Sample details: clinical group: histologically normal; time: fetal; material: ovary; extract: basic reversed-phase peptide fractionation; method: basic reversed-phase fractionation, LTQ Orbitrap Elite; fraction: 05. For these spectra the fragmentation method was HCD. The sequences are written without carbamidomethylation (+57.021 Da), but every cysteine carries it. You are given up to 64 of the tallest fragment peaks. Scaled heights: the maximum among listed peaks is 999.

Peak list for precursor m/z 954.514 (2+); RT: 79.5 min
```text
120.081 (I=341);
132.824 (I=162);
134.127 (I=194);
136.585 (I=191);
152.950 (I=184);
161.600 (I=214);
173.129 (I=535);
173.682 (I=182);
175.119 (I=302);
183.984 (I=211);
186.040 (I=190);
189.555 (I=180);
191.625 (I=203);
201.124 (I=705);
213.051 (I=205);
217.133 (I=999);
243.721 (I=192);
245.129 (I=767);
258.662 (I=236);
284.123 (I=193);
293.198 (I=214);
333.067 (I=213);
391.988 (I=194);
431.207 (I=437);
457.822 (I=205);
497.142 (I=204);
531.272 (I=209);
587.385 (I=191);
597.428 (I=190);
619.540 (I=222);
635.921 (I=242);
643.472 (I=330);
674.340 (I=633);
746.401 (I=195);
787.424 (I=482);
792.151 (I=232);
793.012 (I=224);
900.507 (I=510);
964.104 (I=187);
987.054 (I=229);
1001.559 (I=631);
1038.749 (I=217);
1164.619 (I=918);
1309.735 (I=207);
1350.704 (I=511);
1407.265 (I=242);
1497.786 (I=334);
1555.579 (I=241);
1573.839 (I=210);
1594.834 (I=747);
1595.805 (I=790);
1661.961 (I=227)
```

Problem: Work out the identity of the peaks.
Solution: 175.119 (y1 +R); 674.340 (y5); 787.424 (y6 +L); 900.507 (y7 +L); 1001.559 (y8 +T); 1164.619 (y9 +Y); 1350.704 (y10 +W); 1497.786 (y11 +F); 1594.834 (y12 +P); 201.124 (b2 +SL); 173.129 (a2); 431.207 (internal-PFW); 120.081 (imm F)

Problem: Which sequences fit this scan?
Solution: SLLPFWYTLLYQAHR
Assignment confidence: 0.99

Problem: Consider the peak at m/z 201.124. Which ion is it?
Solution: The peak at m/z 201.124 is b2: the first 2 residues (SL), charge 1+.

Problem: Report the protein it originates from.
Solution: Neutral alpha-glucosidase AB (GANAB, Q14697), residues 706 to 720.

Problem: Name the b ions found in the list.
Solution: b2.

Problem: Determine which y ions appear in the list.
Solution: y1, y5, y6, y7, y8, y9, y10, y11 and y12.